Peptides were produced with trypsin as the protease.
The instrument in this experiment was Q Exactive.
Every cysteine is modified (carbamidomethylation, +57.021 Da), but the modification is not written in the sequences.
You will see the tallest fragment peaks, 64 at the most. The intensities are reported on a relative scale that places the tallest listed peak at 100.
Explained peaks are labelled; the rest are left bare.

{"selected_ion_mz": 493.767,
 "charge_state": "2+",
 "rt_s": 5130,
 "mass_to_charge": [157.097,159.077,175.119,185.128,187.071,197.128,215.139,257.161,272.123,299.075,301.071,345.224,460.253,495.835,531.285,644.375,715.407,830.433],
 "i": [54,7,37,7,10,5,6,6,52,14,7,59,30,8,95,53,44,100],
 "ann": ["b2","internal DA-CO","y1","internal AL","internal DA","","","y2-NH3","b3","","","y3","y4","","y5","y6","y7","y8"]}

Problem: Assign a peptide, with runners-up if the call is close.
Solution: GVDALADAVR
Chance of being right: 99%
Other candidates: none in contention

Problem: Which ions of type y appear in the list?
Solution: y1, y3, y4, y5, y6, y7 and y8.

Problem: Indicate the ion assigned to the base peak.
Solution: m/z 830.433 is due to y8, that is, the last 8 residues (DALADAVR), charge 1+.

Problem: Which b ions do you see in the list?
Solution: b2 and b3.

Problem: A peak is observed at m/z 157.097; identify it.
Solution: For m/z 157.097, the assignment is b2: the first 2 residues (GV), charge 1+.